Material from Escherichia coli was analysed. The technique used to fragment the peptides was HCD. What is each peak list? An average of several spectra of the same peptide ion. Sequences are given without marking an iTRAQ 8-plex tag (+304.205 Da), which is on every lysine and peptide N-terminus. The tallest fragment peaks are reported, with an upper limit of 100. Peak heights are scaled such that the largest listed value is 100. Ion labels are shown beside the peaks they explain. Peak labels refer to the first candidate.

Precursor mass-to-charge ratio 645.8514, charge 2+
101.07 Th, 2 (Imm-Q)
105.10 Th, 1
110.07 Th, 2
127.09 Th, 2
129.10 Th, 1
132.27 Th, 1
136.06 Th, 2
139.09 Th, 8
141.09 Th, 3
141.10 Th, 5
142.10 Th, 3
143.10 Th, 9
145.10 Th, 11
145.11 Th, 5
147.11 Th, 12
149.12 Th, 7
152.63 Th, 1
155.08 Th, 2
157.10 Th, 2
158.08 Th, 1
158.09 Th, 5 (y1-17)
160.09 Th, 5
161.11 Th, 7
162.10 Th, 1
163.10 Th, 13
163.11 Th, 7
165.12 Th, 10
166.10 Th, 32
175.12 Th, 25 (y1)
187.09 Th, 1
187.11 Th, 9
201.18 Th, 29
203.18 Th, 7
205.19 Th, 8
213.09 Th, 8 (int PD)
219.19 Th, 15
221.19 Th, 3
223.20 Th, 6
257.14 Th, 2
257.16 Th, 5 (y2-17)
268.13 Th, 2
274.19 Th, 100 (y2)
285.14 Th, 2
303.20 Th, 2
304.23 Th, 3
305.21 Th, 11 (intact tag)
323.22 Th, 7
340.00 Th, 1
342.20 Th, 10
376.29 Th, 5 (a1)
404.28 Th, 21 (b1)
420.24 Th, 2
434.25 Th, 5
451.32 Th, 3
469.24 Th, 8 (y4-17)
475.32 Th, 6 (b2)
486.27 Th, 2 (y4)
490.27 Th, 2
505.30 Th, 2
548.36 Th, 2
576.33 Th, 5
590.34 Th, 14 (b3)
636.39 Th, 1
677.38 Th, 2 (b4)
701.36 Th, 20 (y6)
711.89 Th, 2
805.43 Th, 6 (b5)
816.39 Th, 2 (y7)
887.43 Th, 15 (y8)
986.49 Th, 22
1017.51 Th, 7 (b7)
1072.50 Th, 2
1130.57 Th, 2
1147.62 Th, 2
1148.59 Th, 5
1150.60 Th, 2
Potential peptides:
#1 VADSQPDVR | 0.99
Modifications: only the fixed ones
Elemental formula: C47[13C]7H91N16[15N]O19
Share of listed intensity explained: 45%
Cleavages seen: 7 of 8
Source protein: 3-demethoxyubiquinol 3-hydroxylase (ubiF, P75728)
Residues: 43-51
Taxon: Escherichia coli